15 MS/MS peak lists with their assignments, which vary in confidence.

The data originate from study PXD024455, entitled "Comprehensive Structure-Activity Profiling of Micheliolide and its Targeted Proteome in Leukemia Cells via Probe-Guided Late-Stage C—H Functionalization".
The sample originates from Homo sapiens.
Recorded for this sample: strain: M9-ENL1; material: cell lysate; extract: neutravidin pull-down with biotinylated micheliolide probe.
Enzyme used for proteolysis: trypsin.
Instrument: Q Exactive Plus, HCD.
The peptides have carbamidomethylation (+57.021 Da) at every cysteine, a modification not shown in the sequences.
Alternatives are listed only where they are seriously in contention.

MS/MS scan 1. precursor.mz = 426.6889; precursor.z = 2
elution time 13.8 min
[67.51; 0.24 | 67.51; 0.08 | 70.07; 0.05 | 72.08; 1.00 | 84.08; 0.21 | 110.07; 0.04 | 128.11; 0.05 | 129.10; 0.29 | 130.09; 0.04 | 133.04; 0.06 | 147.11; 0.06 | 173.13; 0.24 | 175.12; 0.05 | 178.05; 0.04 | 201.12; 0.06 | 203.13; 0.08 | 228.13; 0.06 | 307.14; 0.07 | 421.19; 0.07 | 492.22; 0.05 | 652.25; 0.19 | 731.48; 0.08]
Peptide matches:
#1 VTCANCK [99%]
Explained peaks: {"Imm-V": 72.08, "Imm-K-17": 84.08, "y1-18": 129.10, "y1-17": 130.09, "Imm-C(cam)": 133.04, "y1": 147.11, "a2": 173.13, "b2": 201.12, "y2": 307.14, "y3": 421.19, "y4": 492.22, "y5": 652.25}

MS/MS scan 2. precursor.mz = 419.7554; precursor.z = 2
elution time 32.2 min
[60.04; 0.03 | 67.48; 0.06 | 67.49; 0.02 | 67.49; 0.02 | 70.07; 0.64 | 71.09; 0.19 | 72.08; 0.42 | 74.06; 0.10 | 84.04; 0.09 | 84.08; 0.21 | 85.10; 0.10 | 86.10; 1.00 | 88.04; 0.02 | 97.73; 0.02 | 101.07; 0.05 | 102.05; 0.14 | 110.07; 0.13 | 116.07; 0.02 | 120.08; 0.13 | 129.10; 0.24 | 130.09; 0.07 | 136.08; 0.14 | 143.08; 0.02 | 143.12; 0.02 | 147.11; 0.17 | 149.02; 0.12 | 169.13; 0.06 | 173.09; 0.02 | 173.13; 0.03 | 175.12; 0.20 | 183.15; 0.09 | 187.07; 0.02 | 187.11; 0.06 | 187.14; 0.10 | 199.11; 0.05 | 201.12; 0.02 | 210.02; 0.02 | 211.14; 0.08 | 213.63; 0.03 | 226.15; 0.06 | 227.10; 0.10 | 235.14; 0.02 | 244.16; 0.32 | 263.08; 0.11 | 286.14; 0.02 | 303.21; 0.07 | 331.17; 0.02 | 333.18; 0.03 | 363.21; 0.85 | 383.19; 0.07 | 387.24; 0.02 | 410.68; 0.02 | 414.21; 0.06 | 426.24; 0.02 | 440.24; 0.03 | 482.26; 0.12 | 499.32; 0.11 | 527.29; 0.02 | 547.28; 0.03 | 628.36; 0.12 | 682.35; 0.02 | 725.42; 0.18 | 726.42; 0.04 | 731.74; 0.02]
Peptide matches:
#1 LPEGVVPK [98%]
Explained peaks: {"Imm-P": 70.07, "Imm-V": 72.08, "Imm-E-18": 84.04, "Imm-K-17": 84.08, "Imm-L/I": 86.10, "Imm-E": 102.05, "y1-18": 129.10, "y1-17": 130.09, "y1": 147.11, "a2": 183.15, "int EG": 187.07, "int PE-28": 199.11, "b2": 211.14, "y2-18": 226.15, "int PE": 227.10, "y2": 244.16, "int EGV": 286.14, "y7^2": 363.21, "int PEGV": 383.19, "int PEGVV": 482.26, "y5": 499.32, "y6": 628.36, "y7": 725.42}

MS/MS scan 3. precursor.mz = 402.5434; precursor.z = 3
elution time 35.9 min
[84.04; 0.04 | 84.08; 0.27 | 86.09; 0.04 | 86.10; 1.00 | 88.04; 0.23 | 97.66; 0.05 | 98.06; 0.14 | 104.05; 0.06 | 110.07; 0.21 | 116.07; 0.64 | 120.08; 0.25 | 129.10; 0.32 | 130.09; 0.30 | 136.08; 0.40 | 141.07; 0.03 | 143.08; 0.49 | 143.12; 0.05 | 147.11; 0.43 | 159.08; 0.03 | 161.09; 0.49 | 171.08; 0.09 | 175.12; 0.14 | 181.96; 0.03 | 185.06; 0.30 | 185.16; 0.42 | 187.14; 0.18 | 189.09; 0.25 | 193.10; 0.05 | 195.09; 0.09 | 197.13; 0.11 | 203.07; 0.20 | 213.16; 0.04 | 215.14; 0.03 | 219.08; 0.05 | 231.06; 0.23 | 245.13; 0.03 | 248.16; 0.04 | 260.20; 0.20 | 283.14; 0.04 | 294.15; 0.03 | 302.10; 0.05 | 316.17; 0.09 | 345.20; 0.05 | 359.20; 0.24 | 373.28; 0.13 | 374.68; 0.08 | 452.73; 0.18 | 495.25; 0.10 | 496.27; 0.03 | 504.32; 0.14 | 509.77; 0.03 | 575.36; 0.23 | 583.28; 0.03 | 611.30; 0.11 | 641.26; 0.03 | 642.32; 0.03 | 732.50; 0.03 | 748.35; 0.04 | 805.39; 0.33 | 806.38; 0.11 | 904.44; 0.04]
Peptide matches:
#1 STLVGHDTFTK [99%]
Explained peaks: {"Imm-K-17": 84.08, "Imm-L/I": 86.10, "Imm-D": 88.04, "Imm-H": 110.07, "y2-17^2": 116.07, "Imm-F": 120.08, "y1-18": 129.10, "y1-17": 130.09, "y1": 147.11, "a2": 161.09, "b2-18": 171.08, "int LV-28": 185.16, "int TL-28": 187.14, "b2": 189.09, "int GH": 195.09, "int TL-18": 197.13, "int LV": 213.16, "int TL": 215.14, "y2": 248.16, "int VGH": 294.15, "y6^2": 374.68, "y8^2": 452.73, "y4": 496.27, "y5": 611.30, "y6": 748.35, "y7": 805.39, "y8": 904.44}

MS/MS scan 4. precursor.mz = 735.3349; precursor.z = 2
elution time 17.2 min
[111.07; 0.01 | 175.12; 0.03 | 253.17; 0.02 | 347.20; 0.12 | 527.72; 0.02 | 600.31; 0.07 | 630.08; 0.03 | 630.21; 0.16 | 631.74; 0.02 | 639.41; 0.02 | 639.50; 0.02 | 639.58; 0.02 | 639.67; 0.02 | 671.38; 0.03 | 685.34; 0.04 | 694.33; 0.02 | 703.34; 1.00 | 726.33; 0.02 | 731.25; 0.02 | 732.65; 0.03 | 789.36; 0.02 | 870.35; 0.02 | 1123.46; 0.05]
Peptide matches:
#1 LRSQDSM[Oxidation]SSDTAR [90%]
Explained peaks: {"y1": 175.12, "b2-17": 253.17, "y3": 347.20, "b5": 600.31, "p-64^2": 703.34, "p-18^2": 726.33, "y8": 870.35, "b10": 1123.46}

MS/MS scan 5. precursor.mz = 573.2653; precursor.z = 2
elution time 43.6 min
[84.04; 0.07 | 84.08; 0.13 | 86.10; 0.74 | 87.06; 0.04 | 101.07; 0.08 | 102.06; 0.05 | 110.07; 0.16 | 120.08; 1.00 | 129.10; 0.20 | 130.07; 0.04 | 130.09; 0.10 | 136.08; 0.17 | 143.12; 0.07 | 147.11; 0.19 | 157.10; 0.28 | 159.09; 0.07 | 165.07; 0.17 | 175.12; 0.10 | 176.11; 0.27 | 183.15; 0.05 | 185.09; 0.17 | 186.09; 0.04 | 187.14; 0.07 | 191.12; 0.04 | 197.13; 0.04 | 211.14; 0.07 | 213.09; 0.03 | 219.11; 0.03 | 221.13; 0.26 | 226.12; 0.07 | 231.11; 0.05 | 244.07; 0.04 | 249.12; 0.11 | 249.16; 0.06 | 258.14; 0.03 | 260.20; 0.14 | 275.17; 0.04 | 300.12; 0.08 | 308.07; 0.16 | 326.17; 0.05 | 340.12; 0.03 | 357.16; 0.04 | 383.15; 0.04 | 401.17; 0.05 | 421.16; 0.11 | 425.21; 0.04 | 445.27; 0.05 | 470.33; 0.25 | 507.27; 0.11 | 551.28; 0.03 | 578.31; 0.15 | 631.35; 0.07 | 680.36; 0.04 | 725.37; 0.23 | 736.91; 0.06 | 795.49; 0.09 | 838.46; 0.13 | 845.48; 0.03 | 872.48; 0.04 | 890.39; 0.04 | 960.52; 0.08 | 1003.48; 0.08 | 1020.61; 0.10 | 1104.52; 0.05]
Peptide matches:
#1 M[Oxidation]CLFAGFQR [99%]
Explained peaks: {"Imm-Q-17": 84.04, "Imm-L/I": 86.10, "Imm-Q": 101.07, "Imm-F": 120.08, "y1": 175.12, "b2-64": 244.07, "b2": 308.07, "b3-64": 357.16, "b3": 421.16, "y4": 507.27, "y5": 578.31, "y6": 725.37, "y7": 838.46}

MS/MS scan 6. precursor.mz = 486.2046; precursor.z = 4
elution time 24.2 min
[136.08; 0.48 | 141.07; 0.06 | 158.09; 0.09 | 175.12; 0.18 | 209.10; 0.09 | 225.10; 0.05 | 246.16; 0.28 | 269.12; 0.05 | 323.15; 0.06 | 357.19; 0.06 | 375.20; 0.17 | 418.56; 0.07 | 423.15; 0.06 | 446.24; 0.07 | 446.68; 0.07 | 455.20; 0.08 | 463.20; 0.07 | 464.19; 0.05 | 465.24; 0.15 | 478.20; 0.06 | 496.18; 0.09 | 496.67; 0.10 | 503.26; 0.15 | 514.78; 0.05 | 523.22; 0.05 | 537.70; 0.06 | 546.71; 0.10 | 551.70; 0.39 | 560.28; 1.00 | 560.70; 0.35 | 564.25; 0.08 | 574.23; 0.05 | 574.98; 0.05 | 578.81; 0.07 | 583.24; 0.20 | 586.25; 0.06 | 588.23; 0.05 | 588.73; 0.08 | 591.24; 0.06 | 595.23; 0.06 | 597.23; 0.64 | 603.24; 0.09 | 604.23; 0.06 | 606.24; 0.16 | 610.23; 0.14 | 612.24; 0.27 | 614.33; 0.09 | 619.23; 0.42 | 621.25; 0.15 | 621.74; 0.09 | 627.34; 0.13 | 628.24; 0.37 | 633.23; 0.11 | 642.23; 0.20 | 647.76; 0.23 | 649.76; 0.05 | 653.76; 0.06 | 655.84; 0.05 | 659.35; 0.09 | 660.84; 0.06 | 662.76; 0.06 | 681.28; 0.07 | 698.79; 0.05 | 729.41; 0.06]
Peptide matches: no confident match

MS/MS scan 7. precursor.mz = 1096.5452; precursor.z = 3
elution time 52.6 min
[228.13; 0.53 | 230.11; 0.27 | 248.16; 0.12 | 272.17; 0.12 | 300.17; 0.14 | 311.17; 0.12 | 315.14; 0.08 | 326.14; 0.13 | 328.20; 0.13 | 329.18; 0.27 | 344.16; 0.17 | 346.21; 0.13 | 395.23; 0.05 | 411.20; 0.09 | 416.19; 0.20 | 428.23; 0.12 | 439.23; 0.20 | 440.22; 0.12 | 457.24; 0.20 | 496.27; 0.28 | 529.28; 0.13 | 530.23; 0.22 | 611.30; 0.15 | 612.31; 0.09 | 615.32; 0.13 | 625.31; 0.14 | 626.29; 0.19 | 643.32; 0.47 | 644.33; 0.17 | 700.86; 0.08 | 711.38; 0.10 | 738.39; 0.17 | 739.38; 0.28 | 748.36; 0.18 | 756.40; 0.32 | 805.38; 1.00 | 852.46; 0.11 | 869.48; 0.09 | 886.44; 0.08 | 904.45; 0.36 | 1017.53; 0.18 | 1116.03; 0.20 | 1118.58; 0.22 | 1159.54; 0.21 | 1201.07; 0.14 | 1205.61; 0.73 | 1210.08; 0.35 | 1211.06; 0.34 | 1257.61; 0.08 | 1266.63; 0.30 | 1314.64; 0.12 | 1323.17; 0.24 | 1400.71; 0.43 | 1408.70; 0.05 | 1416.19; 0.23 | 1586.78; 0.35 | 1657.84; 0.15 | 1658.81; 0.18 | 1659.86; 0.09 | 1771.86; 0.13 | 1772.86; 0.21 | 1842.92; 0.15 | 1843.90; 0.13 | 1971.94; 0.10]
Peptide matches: not identified

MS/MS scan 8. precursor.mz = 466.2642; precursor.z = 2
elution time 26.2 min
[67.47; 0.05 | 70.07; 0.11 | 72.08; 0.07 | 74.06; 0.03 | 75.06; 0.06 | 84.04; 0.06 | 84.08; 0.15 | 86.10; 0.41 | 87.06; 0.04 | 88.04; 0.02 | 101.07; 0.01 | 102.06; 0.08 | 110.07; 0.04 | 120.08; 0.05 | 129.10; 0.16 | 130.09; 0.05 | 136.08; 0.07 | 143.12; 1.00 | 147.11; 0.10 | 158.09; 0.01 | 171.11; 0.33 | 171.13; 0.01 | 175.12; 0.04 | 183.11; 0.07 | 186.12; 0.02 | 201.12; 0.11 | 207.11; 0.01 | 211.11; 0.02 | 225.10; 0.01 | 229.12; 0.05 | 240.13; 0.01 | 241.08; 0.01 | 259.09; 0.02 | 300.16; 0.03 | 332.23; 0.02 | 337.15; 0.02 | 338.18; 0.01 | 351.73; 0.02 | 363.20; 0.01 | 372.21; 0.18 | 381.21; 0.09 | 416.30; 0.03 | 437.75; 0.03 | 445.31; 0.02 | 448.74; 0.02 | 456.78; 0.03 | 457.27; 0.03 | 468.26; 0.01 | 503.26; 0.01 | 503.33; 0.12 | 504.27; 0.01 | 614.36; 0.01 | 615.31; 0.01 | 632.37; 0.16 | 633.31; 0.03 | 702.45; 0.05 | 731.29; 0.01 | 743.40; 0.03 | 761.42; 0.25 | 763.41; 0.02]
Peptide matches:
#1 GIEESLRK [90%]
Explained peaks: {"Imm-E-18": 84.04, "Imm-K-17": 84.08, "Imm-L/I": 86.10, "Imm-E": 102.06, "y1-18": 129.10, "y1-17": 130.09, "a2": 143.12, "y1": 147.11, "b2": 171.11, "int SL-18": 183.11, "int SL": 201.12, "int EE-18": 241.08, "int EE": 259.09, "b3": 300.16, "y6-18^2": 372.21, "y6^2": 381.21, "y3": 416.30, "y7^2": 437.75, "y4": 503.33, "y5-18": 614.36, "y5": 632.37, "y6-18": 743.40, "y6": 761.42}

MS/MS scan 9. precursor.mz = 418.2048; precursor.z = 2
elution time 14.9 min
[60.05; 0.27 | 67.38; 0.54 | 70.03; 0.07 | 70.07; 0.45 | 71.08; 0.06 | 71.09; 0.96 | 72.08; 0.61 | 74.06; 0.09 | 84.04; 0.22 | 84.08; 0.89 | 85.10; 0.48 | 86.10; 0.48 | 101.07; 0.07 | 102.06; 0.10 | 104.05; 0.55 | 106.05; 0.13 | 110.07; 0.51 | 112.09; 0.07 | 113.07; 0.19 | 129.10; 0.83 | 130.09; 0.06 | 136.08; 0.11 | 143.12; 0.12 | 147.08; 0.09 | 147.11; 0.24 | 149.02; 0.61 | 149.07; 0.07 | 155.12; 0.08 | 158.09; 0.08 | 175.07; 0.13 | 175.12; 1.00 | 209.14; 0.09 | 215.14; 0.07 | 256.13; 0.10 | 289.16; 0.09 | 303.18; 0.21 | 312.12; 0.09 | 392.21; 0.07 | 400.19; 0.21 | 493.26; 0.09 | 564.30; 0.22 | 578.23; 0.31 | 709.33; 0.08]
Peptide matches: no confident match

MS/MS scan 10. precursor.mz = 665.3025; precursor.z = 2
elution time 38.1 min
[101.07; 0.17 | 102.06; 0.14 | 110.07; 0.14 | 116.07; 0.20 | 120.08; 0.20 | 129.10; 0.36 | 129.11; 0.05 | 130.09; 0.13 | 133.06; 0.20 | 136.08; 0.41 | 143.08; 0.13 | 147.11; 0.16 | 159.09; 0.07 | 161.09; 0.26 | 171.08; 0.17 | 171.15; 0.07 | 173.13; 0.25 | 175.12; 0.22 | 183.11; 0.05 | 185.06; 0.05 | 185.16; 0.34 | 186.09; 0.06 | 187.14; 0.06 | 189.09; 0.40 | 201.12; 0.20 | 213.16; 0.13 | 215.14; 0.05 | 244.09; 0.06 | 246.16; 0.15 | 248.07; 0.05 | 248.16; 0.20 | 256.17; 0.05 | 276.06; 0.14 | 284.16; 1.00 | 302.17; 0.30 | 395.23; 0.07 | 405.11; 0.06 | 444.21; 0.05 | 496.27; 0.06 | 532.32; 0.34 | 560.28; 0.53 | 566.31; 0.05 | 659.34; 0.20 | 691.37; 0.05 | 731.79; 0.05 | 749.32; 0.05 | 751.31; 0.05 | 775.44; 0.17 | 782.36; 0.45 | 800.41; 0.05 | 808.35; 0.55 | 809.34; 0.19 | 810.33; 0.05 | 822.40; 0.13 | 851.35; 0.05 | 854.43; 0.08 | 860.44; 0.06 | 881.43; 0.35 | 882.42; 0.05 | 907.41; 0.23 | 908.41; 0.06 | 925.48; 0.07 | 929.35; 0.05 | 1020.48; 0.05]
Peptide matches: none found

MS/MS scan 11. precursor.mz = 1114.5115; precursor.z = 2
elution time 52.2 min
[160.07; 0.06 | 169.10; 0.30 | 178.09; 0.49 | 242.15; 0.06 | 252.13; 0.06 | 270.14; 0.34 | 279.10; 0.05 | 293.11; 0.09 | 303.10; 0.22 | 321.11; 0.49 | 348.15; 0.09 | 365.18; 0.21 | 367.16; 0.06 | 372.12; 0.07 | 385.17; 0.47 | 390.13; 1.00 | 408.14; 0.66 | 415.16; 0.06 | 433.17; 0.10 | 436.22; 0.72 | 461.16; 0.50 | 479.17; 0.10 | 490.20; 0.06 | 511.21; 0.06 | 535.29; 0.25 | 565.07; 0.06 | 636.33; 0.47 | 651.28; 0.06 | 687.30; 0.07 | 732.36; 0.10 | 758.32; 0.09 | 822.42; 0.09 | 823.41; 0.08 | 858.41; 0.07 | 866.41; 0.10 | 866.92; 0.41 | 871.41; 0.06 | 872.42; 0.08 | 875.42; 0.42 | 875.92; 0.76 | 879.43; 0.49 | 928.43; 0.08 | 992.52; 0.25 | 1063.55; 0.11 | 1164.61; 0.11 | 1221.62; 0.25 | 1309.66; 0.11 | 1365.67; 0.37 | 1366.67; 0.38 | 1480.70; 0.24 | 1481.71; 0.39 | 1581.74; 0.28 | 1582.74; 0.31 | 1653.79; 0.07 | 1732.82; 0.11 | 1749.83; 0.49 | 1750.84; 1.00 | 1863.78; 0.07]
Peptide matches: no peptide assigned

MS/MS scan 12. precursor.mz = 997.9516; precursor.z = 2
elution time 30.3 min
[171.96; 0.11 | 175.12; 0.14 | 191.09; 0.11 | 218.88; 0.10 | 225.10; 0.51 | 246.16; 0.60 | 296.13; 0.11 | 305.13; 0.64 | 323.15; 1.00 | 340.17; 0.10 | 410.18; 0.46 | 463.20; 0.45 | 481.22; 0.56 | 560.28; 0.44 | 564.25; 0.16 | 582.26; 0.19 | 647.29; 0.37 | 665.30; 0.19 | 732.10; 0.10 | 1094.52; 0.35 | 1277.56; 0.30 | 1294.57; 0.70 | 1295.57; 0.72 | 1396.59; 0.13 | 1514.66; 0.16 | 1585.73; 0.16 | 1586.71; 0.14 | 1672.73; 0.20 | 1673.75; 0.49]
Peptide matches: unidentified

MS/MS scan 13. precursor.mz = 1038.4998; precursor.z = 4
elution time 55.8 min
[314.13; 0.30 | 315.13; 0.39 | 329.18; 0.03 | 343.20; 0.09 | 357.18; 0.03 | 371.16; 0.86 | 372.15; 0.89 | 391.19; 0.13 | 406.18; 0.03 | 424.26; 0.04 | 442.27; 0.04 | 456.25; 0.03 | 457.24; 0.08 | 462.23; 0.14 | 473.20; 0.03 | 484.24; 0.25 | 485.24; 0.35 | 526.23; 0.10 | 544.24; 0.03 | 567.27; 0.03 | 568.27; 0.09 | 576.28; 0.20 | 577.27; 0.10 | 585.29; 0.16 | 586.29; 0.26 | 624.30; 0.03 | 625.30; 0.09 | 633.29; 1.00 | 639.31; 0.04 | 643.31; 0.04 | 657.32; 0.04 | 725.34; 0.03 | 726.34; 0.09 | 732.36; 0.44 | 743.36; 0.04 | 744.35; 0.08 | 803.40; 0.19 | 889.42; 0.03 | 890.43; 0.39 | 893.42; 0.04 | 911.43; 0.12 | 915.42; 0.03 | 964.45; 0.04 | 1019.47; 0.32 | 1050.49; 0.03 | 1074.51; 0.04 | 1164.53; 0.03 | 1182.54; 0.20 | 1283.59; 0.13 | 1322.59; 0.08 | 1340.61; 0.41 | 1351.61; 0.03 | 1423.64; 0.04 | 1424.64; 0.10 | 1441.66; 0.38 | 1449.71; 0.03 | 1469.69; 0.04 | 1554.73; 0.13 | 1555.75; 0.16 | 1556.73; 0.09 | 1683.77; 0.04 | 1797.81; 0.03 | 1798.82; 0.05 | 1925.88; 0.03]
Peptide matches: unidentified

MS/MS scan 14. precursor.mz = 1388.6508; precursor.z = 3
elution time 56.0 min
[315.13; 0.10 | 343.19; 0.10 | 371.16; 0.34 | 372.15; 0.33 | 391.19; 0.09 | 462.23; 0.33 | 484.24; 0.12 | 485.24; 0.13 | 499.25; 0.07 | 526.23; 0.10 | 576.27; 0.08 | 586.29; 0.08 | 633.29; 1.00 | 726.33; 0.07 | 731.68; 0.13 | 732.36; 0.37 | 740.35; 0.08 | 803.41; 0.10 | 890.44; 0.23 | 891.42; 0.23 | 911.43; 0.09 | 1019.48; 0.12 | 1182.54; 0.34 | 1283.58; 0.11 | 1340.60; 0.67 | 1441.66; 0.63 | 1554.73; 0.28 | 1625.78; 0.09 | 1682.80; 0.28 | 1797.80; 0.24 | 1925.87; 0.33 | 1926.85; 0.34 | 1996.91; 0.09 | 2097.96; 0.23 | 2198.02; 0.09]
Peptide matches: unknown

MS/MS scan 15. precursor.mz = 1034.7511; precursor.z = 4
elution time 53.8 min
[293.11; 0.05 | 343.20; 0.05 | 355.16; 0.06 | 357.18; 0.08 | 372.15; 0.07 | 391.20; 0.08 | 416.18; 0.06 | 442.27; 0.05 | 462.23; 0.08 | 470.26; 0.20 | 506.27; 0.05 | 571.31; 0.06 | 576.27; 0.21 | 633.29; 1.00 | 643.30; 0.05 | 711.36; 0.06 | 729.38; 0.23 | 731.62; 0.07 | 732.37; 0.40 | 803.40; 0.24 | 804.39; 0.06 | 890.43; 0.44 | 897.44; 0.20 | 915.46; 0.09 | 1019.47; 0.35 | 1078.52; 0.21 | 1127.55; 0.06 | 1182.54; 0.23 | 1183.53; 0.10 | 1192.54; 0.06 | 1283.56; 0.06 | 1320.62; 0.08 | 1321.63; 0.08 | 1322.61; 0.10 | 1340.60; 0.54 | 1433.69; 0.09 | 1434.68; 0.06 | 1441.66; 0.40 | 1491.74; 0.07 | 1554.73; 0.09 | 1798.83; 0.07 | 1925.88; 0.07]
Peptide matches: unknown